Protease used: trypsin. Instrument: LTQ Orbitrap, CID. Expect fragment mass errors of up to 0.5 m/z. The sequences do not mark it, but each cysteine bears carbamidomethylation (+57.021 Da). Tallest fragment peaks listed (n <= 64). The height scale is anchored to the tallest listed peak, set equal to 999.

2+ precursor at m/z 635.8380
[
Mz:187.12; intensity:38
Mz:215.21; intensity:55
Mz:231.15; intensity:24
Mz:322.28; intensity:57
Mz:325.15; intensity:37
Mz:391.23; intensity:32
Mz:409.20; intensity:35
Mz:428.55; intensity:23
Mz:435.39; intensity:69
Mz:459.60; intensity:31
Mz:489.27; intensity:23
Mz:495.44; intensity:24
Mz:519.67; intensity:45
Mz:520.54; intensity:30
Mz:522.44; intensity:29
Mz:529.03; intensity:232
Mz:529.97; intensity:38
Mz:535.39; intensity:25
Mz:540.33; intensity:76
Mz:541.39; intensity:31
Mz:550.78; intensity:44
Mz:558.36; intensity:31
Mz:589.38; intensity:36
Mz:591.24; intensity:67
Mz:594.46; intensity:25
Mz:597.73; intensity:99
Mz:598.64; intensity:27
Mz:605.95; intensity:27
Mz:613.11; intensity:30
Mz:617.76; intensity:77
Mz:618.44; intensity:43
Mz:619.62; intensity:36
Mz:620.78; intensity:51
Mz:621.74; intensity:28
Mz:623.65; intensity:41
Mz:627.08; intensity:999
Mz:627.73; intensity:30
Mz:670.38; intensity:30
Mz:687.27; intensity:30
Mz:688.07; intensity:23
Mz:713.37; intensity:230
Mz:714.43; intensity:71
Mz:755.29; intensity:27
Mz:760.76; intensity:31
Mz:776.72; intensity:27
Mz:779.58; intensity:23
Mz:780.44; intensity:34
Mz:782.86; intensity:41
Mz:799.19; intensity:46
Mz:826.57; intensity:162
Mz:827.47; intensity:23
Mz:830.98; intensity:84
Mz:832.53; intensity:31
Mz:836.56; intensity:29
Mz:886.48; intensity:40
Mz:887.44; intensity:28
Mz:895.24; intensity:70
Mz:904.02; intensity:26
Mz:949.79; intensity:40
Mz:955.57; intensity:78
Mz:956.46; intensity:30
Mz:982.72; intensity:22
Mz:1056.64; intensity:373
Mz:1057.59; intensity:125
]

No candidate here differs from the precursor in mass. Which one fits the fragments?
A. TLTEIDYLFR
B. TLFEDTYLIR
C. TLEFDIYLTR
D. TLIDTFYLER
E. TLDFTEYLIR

TLTEIDYLFR, listed as A.

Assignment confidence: very strong
Annotation: 215.21 b2+, 322.28 y2+, 435.39 y3+, 529.03 y8++, 540.33 b5-H2O+, 541.39 b5-H2O+ 13C, 558.36 b5+, 627.08 precursor-H2O++, 713.37 y5+, 714.43 y5+ 13C, 826.57 y6+, 827.47 y6+ 13C, 836.56 b7+, 955.57 y7+, 956.46 y7+ 13C, 1056.64 y8+, 1057.59 y8+ 13C